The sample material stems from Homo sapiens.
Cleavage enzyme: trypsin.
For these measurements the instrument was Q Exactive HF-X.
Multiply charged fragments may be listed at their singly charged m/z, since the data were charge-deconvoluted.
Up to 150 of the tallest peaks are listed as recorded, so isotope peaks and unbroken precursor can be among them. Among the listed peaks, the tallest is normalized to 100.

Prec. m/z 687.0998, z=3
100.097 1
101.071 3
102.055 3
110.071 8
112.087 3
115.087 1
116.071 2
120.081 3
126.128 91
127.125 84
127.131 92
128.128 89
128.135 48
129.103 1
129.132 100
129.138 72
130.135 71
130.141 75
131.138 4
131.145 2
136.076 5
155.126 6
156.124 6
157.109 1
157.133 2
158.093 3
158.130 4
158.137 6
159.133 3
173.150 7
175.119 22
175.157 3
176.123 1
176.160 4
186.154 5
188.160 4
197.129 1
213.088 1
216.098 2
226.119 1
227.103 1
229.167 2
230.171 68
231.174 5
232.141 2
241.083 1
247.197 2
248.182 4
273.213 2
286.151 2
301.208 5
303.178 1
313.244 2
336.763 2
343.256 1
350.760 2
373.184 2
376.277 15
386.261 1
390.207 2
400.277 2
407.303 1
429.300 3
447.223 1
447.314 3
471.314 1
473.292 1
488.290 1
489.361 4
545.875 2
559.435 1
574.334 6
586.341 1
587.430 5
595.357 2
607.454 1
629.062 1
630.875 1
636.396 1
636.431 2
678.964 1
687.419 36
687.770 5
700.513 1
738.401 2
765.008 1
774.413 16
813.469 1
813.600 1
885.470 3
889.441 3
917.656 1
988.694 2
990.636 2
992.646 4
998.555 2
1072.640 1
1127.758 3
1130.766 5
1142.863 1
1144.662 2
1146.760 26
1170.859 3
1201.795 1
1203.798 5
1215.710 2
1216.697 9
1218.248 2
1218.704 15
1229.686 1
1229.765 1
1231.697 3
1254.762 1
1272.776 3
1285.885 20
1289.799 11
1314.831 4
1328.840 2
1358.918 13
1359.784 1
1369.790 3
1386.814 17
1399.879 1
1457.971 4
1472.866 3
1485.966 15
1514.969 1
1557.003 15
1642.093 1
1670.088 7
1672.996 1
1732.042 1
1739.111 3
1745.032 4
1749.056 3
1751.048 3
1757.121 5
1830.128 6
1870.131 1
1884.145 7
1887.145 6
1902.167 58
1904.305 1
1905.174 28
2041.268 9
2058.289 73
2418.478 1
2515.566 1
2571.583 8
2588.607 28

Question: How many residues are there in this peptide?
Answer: 12 residues.

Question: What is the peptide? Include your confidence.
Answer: [TMT6plex]-K[TMT6plex]LLK[TMT6plex]DAEALSQR (confident)

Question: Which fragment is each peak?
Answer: Imm-Q (101.071), Imm-E (102.055), Imm-R-NH3 (112.087), tag reporter (126.128), tag reporter (127.125), tag reporter (127.131), tag reporter (128.128), tag reporter (128.135), tag reporter (129.132), tag reporter (129.138), tag reporter (130.135), tag reporter (130.141), tag reporter (131.138), tag reporter (131.145), y1-H2O (157.109), y1-NH3 (158.093), y1 (175.119), y1 13C (176.123), intact tag (230.171), intact tag 13C (231.174), y2-NH3 (286.151), y2 (303.178), b2^2 (350.760), y3-NH3 (373.184), y3 (390.207), b3^2 (407.303), a1 (559.435), y5 (574.334), b1 (587.430), b6^2 (678.964), b2 (700.513), y7 (774.413), b3 (813.600), y8 (889.441), a4 (1142.863), b4 (1170.859), b5 (1285.885), y10 (1359.784), a7 (1457.971), y11 (1472.866), b7 (1485.966), b8 (1557.003), a9 (1642.093), b9 (1670.088), b10-H2O (1739.111), b10 (1757.121)